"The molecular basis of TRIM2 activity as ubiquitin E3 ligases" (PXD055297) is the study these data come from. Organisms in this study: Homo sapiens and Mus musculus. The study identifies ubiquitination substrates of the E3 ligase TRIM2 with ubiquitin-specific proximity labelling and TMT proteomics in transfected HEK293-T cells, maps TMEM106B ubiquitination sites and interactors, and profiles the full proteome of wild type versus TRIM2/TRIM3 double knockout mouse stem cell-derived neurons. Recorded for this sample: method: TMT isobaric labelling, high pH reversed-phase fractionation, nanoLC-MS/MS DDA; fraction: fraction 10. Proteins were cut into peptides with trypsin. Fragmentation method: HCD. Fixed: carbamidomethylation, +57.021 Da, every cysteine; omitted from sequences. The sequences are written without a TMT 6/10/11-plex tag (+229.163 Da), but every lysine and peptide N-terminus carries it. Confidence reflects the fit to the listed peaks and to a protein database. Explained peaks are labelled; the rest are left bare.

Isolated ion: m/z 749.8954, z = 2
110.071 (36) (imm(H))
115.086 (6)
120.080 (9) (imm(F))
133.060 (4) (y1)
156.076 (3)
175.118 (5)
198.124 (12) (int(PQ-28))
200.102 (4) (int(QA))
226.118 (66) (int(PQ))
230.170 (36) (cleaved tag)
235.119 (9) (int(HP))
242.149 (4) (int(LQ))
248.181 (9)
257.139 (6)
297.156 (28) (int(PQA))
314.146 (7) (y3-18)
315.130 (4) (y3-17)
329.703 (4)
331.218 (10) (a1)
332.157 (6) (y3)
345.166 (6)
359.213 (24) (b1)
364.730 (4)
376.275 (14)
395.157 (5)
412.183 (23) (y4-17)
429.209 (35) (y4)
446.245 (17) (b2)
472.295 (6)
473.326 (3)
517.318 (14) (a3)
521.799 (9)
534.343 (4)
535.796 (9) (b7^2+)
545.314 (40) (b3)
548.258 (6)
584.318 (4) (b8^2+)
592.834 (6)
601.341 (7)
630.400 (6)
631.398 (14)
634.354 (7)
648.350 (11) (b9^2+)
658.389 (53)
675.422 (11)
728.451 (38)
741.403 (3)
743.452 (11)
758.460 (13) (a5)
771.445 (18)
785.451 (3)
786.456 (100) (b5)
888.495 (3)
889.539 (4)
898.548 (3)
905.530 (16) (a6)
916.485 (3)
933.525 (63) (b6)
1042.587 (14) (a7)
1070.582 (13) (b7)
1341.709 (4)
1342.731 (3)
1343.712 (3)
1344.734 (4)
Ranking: {"ESVLQFHPQAN": "very high, 99%"}
Theoretical neutral mass: 1497.7779 Da | Error: -1.1 ppm | Explained intensity: 68% | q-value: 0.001 | From protein: SUMO-activating enzyme subunit 2 (Uba2, Q9Z1F9) | Residues: 78-88 | Taxon: Mus musculus | Observed mass: 1497.776 Da | Specificity: one end was not made by the enzyme